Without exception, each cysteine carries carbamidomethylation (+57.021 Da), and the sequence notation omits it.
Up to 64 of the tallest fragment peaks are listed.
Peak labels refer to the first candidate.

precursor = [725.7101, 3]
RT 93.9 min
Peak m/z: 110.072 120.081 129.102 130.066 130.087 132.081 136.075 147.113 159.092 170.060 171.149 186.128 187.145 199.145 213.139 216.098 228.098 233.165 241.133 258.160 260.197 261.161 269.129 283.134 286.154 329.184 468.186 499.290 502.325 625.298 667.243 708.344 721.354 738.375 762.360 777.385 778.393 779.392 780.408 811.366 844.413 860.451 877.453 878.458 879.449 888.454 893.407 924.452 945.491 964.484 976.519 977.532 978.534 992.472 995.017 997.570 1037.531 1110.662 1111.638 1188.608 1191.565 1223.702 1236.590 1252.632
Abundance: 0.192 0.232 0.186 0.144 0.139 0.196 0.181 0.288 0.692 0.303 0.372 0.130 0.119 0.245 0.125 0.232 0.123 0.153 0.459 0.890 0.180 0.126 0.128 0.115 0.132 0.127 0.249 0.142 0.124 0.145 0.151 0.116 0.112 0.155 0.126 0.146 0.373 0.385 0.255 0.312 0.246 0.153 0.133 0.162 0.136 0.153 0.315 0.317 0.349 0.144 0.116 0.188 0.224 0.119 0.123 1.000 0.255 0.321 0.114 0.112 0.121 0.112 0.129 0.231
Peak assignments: 147.113 y1 +K, 260.197 y2 +I, 187.145 y3(2+) +L, 502.325 y4 +E, 997.570 y9, 499.290 y9(2+), 1110.662 y10 +L, 945.491 y17(2+), 995.017 y18(2+) +V, 286.154 b2 +WV, 129.102 y1-H2O, 130.087 y1-NH3, 468.186 b8-NH3(2+), 893.407 b16-NH3(2+), 258.160 a2, 625.298 internal PANNVE, 110.072 imm H, 159.092 imm W
Sequence: WVDENGNHLLPANNVELIK
Reliability: 90%
Close rivals: -
Modifications: none | Molecular formula: C97H151N27O30 | Intensity explained: 39% | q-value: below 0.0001

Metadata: Protein cleavage by trypsin. The fragments were produced by HCD.